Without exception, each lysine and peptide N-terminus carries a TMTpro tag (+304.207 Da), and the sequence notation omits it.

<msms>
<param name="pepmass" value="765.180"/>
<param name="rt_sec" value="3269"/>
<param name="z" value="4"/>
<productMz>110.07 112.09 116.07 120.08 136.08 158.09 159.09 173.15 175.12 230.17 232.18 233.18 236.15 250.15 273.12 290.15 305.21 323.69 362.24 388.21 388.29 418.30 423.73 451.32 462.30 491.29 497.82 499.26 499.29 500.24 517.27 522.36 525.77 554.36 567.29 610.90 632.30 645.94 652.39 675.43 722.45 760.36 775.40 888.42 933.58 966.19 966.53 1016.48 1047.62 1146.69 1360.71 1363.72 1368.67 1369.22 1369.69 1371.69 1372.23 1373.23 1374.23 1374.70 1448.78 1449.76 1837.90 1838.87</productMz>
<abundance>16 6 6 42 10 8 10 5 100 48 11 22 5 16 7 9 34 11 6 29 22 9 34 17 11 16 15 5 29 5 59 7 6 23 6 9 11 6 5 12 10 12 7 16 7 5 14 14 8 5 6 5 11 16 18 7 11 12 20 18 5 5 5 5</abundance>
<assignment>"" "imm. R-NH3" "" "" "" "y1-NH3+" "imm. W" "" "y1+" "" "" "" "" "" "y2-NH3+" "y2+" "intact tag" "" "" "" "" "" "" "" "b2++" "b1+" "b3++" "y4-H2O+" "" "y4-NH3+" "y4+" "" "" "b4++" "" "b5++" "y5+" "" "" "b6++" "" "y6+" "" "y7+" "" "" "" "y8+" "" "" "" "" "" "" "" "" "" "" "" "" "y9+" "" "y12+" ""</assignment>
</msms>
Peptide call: WKALIEMEKQQQDQVDR [99%]
Molecular formula: C116[13C]21H224N30[15N]6O39S
Theoretical neutral mass: 3056.6899 Da
Matched intensity: 41%
Bonds covered: 14 of 16
Precursor neutral mass: 3056.691 Da
Order not shown by the fragments: M7-E8, Q14-V15

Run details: Organism: Homo sapiens. Recorded for this sample: strain: LNCaP; material: nuclear lysate. The protease here was trypsin. Instrument and fragmentation method: Orbitrap Exploris 480, HCD.